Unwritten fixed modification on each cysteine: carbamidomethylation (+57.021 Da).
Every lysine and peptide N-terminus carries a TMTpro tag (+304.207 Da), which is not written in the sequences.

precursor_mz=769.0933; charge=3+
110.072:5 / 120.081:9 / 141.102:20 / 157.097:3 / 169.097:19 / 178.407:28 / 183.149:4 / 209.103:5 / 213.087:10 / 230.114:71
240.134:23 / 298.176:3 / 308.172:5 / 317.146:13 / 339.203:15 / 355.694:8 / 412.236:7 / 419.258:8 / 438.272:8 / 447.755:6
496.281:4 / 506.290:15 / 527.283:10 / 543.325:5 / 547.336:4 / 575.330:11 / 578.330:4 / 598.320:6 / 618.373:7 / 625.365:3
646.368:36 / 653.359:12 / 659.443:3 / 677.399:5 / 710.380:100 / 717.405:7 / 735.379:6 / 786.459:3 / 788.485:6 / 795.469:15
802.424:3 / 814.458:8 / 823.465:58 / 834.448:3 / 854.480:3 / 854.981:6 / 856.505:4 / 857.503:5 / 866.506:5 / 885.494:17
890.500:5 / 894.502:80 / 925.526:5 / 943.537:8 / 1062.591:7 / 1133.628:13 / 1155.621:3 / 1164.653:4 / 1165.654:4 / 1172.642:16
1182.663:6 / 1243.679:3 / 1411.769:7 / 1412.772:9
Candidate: NSFGLAPAAPLQVHAPLSPN - 0.99
Calculated monoisotopic mass: 2304.2551 Da
Precursor mass error: +1.3 ppm
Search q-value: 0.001
Source protein: AP-1 complex subunit beta-1 (AP1B1, Q10567)
Residues: 769-788
Taxon: Homo sapiens
What each peak is: 710.380 (b4); 894.502 (b6); 230.114 (y2); 823.465 (b5); 646.368 (internal PLQVHA); 240.134 (internal APA); 141.102 (internal AP-CO); 169.097 (internal AP); 1172.642 (y11); 506.290 (b2); 795.469 (a5); 339.203 (internal PLQ); 317.146 (y3); 1133.628 (b9); 653.359 (b3); 575.330 (internal PLQVH); 213.087 (y2-NH3); 527.283 (y5); 1412.772 (y14 isotope); 120.081 (immonium F); 419.258 (b1); 438.272 (internal PLQV); 1062.591 (b8); 1411.769 (y14); 735.379 (y7); 854.981 (b14 2+ isotope); 598.320 (y6); 110.072 (immonium H); 209.103 (internal HA); 866.506 (a6); 308.172 (internal VHA); 578.330 (internal PAAPLQ); 854.480 (b14 2+); 298.176 (internal PLS); 625.365 (a3); 1243.679 (y12); 1155.621 (y11-NH3); 834.448 (y8)

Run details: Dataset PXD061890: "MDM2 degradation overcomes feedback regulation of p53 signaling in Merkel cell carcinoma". Sample from Homo sapiens. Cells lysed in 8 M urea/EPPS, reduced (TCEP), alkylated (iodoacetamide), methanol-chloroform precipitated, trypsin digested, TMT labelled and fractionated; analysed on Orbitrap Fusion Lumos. Enzyme used for proteolysis: trypsin. Instrument: Orbitrap Fusion Lumos, HCD.